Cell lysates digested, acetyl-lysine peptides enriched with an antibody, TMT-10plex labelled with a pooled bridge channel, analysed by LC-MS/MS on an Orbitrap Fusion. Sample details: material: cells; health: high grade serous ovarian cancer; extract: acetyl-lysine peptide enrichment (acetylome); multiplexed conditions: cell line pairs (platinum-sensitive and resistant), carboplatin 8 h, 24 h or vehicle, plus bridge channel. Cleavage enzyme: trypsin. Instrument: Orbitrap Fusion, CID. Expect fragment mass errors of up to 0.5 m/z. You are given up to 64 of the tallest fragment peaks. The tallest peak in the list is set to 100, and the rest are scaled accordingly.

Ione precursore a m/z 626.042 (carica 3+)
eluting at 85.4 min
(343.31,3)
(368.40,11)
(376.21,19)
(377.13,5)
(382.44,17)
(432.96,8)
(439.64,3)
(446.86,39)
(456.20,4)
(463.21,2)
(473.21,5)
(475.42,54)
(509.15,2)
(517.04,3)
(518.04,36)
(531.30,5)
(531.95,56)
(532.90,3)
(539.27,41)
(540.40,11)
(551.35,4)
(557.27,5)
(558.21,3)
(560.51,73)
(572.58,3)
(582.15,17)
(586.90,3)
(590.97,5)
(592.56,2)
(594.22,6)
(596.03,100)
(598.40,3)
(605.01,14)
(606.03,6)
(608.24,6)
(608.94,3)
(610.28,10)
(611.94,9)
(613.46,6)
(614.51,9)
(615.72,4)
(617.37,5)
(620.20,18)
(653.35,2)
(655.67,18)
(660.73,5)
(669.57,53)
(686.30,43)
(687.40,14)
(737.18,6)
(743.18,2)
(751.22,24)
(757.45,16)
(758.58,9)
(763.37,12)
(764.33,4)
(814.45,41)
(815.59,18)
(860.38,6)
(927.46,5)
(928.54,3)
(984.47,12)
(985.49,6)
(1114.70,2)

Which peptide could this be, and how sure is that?
(+229.16)-ILK(+42.01)HEGLGAFYK(+229.16), probability 99%

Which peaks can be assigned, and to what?
343.31 is b1 | 376.21 is y1 | 377.13 is y1 M+1 | 382.44 is b4^2 | 446.86 is b5^2 or b10^3 | 456.20 is b2 | 475.42 is b6^2 | 531.95 is b7^2 | 539.27 is y2 | 540.40 is y2 M+1 | 557.27 is y8^2 | 560.51 is b8^2 | 596.03 is b9^2 | 598.40 is a3 | 620.20 is precursor-H2O^3 | 669.57 is b10^2 | 686.30 is y3 | 687.40 is y3 M+1 | 751.22 is b11^2 | 757.45 is y4 | 758.58 is y4 M+1 | 763.37 is b4 | 764.33 is b4 M+1 | 814.45 is y5 | 815.59 is y5 M+1 | 927.46 is y6 | 928.54 is y6 M+1 | 984.47 is y7 | 985.49 is y7 M+1